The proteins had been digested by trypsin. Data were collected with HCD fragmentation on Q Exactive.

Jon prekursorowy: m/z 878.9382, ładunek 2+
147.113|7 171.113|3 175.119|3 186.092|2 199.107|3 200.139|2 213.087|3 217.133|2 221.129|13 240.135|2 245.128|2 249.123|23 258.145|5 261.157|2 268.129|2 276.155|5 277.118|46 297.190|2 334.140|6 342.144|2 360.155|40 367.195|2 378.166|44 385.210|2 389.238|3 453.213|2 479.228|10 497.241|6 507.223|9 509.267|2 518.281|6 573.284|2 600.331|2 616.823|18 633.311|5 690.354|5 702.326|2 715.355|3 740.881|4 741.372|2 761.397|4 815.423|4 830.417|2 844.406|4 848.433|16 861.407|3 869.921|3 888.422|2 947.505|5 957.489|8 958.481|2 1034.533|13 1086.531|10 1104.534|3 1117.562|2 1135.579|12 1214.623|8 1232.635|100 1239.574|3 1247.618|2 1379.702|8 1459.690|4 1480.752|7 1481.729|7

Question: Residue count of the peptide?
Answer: It contains 15 residues.

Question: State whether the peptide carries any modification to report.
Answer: No, none.

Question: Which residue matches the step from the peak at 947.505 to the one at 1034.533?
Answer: Measured gap 87.028 versus residue mass 87.032: a match to serine (S).

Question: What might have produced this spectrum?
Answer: FETFPTSVSKDELEK
Confidence: 99%
Lower-ranked matches: none found

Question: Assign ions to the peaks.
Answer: 147.11: y1; 276.16: y2; 389.24: y3; 518.28: y4; 633.31: y5; 761.40: y6; 848.43: y7; 947.51: y8; 1034.53: y9; 1135.58: y10; 1232.64: y11; 616.82: y11^2; 1379.70: y12; 690.35: y12^2; 1480.75: y13; 740.88: y13^2; 277.12: b2; 378.17: b3; 1239.57: b11; 1481.73: b13; 258.15: y2-H2O; 830.42: y7-H2O; 1117.56: y10-H2O; 1214.62: y11-H2O; 360.16: b3-H2O; 507.22: b4-H2O; 249.12: a2; 869.92: prec-H2O^2; 171.11: internal-PT-CO; 199.11: internal-PT; 217.13: internal-FP-CO; 245.13: internal-FP; 385.21: internal-PTSV; 600.33: internal-PTSVSK